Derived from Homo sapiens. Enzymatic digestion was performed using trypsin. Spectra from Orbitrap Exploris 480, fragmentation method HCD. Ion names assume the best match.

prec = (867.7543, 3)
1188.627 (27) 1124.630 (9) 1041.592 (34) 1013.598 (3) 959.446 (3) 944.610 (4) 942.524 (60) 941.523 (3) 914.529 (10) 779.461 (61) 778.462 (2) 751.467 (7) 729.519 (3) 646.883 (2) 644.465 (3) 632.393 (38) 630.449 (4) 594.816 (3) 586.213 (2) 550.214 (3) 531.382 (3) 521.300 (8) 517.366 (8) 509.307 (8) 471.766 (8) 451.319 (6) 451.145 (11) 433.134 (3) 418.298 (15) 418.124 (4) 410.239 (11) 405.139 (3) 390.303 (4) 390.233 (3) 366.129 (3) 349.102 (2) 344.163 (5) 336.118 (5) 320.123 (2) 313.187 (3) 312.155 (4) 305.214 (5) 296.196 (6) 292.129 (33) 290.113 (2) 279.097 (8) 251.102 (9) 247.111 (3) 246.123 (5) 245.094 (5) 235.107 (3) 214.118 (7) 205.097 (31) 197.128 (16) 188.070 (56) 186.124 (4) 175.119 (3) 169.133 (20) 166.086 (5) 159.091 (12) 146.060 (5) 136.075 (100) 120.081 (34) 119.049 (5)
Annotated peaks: 205.097 is y1 +W; 292.129 is y2 +S; 418.298 is b1 +[+304.2071]-L; 517.366 is b2 +V; 632.393 is b3 +D; 779.461 is b4 +F; 942.524 is b5 +Y; 1041.592 is b6 +V; 1188.627 is b7 +M[+15.9949]; 1124.630 is b7-CH4SO; 390.303 is a1; 751.467 is a4; 914.529 is a5; 1013.598 is a6; 169.133 is internal PV-CO; 186.124 is internal VN-CO; 197.128 is internal PV; 214.118 is internal VN; 245.094 is internal M[+15.9949]P; 247.111 is internal VM[+15.9949]; 251.102 is internal YS; 279.097 is internal YD; 296.196 is internal PVV; 313.187 is internal VVN; 336.118 is internal DGY; 344.163 is internal VM[+15.9949]P; 366.129 is internal DYS; 410.239 is internal PVVN; 451.145 is internal DGYD; 509.307 is internal PVVNV; 120.081 is imm(F); 136.075 is imm(Y); 159.091 is imm(W); 305.214 is whole tag
Hits:
1. [+304.2071]-LVDFYVM[+15.9949]PVVNVDGYDYSW (0.99)
Molecular formula: C117[13C]7H174N22[15N]2O35S
Bond coverage: 9 of 18
Species: Homo sapiens
Measured neutral mass: 2600.241 Da
Specificity: one end was not made by the enzyme